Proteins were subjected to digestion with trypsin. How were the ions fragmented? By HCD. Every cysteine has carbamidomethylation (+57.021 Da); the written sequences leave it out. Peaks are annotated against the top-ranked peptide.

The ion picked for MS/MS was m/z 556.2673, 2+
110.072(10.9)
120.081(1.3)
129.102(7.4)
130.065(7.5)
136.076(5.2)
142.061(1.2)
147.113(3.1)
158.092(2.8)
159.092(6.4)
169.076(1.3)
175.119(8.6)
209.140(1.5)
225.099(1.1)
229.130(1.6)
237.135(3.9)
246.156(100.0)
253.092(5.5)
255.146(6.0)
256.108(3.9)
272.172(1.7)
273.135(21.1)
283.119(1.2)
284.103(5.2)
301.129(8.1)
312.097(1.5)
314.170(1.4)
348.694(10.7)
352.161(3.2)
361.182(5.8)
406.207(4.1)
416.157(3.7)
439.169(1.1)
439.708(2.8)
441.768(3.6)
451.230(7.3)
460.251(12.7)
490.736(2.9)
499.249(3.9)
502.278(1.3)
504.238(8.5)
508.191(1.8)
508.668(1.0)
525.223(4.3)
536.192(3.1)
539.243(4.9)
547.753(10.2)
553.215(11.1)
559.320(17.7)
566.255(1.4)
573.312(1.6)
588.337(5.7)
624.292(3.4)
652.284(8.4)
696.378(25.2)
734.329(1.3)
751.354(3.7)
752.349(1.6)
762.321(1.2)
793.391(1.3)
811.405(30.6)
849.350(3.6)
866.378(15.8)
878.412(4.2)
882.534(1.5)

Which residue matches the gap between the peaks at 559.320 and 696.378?
The two peaks differ by 137.058; this matches histidine (H), residue mass 137.059.

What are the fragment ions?
y1 +R 175.119; y2 +A 246.156; y3 +D 361.182; y4 +V 460.251; y5 +V 559.320; y6 +H 696.378; y6++ 348.694; y7 +N[Deamidated] 811.405; y7++ 406.207; y8++ +W 499.249; b2 +NW 301.129; b3 +N[Deamidated] 416.157; b4 +H 553.215; b5 +V 652.284; b6 +V 751.354; b7 +D 866.378; y1-NH3 158.092; y2-NH3 229.130; y7-H2O 793.391; y8-NH3++ 490.736; b2-H2O 283.119; b2-NH3 284.103; b4-NH3 536.192; b6-NH3 734.329; b7-NH3 849.350; a2 273.135; a4 525.223; a5 624.292; precursor-NH3++ 547.753; internal-HV-CO 209.140; internal-N[Deamidated]H-CO 225.099; internal-HV 237.135; internal-N[Deamidated]H 253.092; internal-VVD 314.170; internal-N[Deamidated]HV 352.161; internal-WN[Deamidated]H 439.169; internal-N[Deamidated]HVV 451.230; immonium H 110.072; immonium W 159.092

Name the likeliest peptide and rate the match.
  NWN[Deamidated]HVVDAR, 0.99

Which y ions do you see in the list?
y1, y2, y3, y4, y5, y6, y7 and y8.

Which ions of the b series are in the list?
b2, b3, b4, b5, b6 and b7.

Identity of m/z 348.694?
m/z 348.694 is y6++: the last 6 residues (HVVDAR), charge 2+.

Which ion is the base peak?
The identity of the m/z 246.156 peak is y2: the last 2 residues (AR), charge 1+.